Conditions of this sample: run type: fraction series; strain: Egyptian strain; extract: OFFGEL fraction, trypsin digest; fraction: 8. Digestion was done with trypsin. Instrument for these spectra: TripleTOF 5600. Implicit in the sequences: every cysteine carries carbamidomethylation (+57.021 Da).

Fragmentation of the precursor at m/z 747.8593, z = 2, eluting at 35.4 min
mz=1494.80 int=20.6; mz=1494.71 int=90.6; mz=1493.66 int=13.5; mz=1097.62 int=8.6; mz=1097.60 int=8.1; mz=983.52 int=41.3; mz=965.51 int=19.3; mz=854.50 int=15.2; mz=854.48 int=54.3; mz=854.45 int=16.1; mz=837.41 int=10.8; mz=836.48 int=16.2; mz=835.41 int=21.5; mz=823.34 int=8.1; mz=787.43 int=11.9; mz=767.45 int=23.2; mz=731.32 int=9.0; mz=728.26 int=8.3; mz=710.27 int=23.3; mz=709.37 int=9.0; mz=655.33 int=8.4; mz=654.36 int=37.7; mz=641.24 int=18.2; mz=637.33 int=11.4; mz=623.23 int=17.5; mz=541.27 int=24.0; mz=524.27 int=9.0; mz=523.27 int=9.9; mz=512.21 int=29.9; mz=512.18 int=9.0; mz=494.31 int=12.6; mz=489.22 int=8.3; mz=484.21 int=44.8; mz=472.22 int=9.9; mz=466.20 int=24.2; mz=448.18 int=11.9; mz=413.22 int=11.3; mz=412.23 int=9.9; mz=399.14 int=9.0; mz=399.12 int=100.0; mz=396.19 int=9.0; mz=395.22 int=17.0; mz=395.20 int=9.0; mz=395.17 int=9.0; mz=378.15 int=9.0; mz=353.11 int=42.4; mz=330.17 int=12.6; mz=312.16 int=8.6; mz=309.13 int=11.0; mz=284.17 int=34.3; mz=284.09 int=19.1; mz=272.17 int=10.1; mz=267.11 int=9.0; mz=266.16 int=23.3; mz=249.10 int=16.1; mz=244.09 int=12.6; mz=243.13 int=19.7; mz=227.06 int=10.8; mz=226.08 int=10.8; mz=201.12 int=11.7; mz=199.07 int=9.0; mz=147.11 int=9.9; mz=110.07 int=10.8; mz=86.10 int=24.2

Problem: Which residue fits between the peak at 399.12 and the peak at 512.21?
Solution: The two peaks differ by 113.09; this matches leucine or isoleucine (L/I), residue mass 113.08.

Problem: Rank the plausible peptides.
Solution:
1. (-17.03)-QDGDLESLLEQHK [very high]

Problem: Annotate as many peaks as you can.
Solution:
86.10: L/I immonium
110.07: H immonium
147.11: y1
199.07: a2
227.06: b2
243.13: int. LE
266.16: y2-H2O
284.09: b3
284.17: y2
395.17: int. EQH
395.20: y3-NH3
399.12: b4
412.23: y3
484.21: a5
512.21: b5
541.27: y4
623.23: b6-H2O
637.33: y5-NH3
641.24: b6
654.36: y5
710.27: b7-H2O
728.26: b7
767.45: y6
823.34: b8-H2O
836.48: y7-H2O
854.48: y7
965.51: y8-H2O
983.52: y8
1494.71: p

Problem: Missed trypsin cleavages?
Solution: None were missed.

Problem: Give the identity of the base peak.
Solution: m/z 399.12 corresponds to b4, i.e. the first 4 residues (QDGD), charge 1+.

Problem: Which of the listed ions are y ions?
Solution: y1, y2, y3, y4, y5, y6, y7 and y8.